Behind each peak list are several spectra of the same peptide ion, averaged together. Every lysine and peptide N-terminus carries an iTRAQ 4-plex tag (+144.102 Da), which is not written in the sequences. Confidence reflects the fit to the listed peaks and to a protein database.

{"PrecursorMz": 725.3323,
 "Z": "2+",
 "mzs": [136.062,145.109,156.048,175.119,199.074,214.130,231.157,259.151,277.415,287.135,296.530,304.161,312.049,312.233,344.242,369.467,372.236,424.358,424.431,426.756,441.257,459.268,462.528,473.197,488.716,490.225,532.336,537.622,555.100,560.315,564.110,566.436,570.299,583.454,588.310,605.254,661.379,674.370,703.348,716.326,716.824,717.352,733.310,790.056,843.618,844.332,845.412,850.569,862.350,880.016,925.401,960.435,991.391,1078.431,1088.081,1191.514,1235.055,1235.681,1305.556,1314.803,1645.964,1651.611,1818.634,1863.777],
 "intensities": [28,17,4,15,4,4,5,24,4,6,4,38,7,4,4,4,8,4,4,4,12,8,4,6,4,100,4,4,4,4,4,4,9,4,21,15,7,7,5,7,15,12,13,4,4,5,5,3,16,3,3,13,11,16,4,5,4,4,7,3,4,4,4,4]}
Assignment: NISEEQDGEER
Posterior probability: 99%
Competing matches: none close
Mods: only the fixed ones
Molecular formula: C54[13C]3H92N17[15N]O26
Monoisotopic mass: 1448.6501 Da
Cleavages seen: 9 of 10
Peak labels: 175.119 y1 | 304.161 y2 | 490.225 y4 | 605.254 y5 | 733.310 y6 | 862.350 y7 | 991.391 y8 | 1078.431 y9 | 1191.514 y10 | 259.151 b1 | 372.236 b2 | 459.268 b3 | 588.310 b4 | 717.352 b5 | 845.412 b6 | 960.435 b7 | 287.135 y2-NH3 | 473.197 y4-NH3 | 441.257 b3-H2O | 570.299 b4-H2O | 231.157 a1 | 344.242 a2 | 560.315 a4 | 716.326 parent-H2O²⁺ | 716.824 parent-NH3²⁺ | 145.109 intact tag

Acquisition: The sample comes from Plasmodium falciparum. Peptides were fragmented with HCD.